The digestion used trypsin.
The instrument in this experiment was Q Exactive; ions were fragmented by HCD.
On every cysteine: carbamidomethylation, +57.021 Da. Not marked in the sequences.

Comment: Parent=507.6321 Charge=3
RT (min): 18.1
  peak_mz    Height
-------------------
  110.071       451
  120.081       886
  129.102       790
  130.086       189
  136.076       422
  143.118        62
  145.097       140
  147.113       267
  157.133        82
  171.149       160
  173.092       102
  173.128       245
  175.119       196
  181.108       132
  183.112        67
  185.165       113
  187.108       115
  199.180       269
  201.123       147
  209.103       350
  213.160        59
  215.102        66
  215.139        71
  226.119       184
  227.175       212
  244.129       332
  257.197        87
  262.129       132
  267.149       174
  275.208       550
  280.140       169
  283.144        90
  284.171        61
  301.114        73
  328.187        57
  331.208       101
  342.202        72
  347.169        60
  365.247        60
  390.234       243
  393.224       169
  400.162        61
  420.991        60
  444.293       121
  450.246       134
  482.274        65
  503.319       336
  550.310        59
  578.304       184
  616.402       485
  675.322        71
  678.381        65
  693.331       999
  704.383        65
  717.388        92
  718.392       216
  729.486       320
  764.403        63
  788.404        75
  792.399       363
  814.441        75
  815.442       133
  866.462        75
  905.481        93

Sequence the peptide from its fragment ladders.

Precursor record: m/z 507.6321 | charge 3+ | neutral mass 1519.874 Da.

y series, read from the C-terminus, beginning at water plus a proton (19.018):
y1 147.113: +128.095 = K
y2 275.208: +128.095 = K
y3 390.234: +115.026 = D
y4 503.319: +113.085 = L/I
y5 616.402: +113.083 = L/I
y6 729.486: +113.084 = L/I
MH+ - last y ion: 791.40 = an open gap

The b series goes from the N-terminus, and its starting value is a proton (1.007):
b2 209.103: +208.096 = possibly A + H
b3 280.140: +71.037 = A
b4 393.224: +113.084 = L/I
b5 450.246: +57.022 = G
b? 578.304: +128.058 = possibly Q, or A + G
b? 693.331: +115.027 = D
b? 792.399: +99.068 = V
b? 905.481: +113.082 = L/I

Putting the steps together: <208.096>ALG<128.058>DVLLLDKK. This is not a full sequence. Read L as L or I.

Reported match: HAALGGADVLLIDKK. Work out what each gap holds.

208.096 = HA (calculated 208.096)
128.058 = GA (calculated 128.059)
The peptide's calculated mass is 1519.872 Da.

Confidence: firm, 99%
Identified fragments: y1 (147.113) | y2 (275.208) | y3 (390.234) | y4 (503.319) | y5 (616.402) | y6 (729.486) | y6²⁺ (365.247) | b2 (209.103) | b3 (280.140) | b4 (393.224) | b5 (450.246) | b7 (578.304) | b8 (693.331) | b8²⁺ (347.169) | b9 (792.399) | b10 (905.481) | y1-H2O (129.102) | y1-NH3 (130.086) | y2-H2O (257.197) | y3-NH3²⁺ (187.108) | b3-H2O (262.129) | b8-H2O (675.322) | a2 (181.108) | a7 (550.310) | a9 (764.403) | internal-VL-CO (185.165) | internal-LL-CO (199.180) | internal-VL (213.160) | internal-DV (215.102) | internal-LL (227.175) | internal-DK (244.129) | internal-GGAD (301.114) | internal-DVL (328.187) | internal-LID (342.202) | immonium H (110.071)